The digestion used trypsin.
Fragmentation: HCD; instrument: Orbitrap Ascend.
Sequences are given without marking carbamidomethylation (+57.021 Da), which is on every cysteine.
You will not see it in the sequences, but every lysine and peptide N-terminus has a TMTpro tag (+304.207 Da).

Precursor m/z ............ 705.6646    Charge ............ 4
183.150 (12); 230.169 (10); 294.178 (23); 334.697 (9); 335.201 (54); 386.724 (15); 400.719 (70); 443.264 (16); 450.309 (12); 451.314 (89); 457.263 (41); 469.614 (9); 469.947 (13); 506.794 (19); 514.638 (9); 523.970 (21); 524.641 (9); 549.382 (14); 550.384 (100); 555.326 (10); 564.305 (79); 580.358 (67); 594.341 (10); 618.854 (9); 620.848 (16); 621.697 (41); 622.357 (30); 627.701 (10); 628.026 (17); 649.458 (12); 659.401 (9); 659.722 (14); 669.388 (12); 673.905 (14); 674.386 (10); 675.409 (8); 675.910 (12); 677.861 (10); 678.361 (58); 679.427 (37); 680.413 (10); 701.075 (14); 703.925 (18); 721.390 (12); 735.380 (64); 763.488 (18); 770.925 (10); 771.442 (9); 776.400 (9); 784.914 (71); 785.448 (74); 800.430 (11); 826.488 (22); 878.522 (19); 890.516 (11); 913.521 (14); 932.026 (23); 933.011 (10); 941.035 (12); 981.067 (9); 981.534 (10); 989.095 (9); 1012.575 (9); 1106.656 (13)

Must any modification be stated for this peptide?
No, nothing to report.

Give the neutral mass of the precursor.
2818.629 Da. Working: subtract the proton mass 1.00728 from the m/z, then multiply by 4.

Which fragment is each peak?
451.314 y1 | 469.614 b7(3+) | 469.947 b7(3+) 13C | 523.970 b8(3+) | 580.358 y2 | 627.701 b11(3+) | 675.409 b6(2+) | 675.910 b6(2+) 13C | 679.427 y3 | 703.925 b7(2+) | 785.448 b8(2+) | 826.488 y4 | 890.516 b10(2+) | 932.026 b11-H2O(2+) | 941.035 b11(2+)

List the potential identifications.
KHSQFIGYPITLFVEK (99%)

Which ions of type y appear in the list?
y1, y2, y3 and y4.